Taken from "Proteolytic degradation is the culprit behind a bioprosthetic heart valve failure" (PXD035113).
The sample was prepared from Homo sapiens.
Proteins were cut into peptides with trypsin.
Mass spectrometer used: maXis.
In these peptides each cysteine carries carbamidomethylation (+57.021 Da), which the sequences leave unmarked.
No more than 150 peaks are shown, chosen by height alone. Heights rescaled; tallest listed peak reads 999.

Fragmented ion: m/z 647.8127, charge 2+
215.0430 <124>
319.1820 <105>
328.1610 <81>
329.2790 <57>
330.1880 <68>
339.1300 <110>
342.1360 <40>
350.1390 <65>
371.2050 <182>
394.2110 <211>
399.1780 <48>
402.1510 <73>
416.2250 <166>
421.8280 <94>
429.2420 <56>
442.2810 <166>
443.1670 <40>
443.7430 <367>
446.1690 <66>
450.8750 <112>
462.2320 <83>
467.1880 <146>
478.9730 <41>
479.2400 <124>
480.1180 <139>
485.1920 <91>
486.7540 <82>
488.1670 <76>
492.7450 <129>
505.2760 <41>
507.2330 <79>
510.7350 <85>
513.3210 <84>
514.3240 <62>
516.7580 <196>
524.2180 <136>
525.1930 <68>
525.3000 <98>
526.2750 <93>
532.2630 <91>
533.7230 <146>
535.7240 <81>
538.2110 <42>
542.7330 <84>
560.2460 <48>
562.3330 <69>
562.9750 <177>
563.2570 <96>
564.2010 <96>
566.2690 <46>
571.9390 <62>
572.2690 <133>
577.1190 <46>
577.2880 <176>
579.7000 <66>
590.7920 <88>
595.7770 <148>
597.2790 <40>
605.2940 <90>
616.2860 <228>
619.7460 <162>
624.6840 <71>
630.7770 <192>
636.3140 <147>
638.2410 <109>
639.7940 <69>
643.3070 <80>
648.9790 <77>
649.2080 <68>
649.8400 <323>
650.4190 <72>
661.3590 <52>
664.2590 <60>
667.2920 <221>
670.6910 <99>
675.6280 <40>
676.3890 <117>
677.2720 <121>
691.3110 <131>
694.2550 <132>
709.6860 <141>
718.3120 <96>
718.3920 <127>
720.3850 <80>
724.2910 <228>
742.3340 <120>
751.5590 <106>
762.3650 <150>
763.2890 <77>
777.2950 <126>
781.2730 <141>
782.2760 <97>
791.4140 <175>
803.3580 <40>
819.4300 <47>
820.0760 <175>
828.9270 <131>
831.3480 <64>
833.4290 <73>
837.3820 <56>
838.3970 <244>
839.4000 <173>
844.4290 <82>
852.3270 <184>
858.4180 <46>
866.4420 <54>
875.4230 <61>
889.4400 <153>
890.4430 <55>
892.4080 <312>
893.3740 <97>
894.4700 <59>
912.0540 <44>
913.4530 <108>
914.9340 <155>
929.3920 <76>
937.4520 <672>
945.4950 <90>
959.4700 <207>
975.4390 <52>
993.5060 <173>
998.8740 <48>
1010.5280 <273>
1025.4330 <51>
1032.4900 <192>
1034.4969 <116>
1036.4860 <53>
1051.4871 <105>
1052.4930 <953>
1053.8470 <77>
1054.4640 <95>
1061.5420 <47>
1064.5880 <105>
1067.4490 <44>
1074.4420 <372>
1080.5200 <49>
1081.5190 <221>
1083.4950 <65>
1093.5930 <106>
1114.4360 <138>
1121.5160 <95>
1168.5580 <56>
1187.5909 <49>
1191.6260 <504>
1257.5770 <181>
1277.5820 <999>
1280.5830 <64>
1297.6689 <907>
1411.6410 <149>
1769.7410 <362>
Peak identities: y4 563.2570, y9(2+) 590.7920, y5 691.3110, y6 838.3970, y6+i 839.4000, b7 892.4080, y7 937.4520, y8 1052.4930
Candidates:
1. NKDVFQCEVR	90%
Modifications: only the fixed ones
Chemical formula: C54H87N17O18S
Monoisotopic mass: 1293.6136 Da
Error: -2.1 ppm
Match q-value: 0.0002
Protein match: Glia-derived nexin (SERPINE2, P07093)
Protein positions: 130-139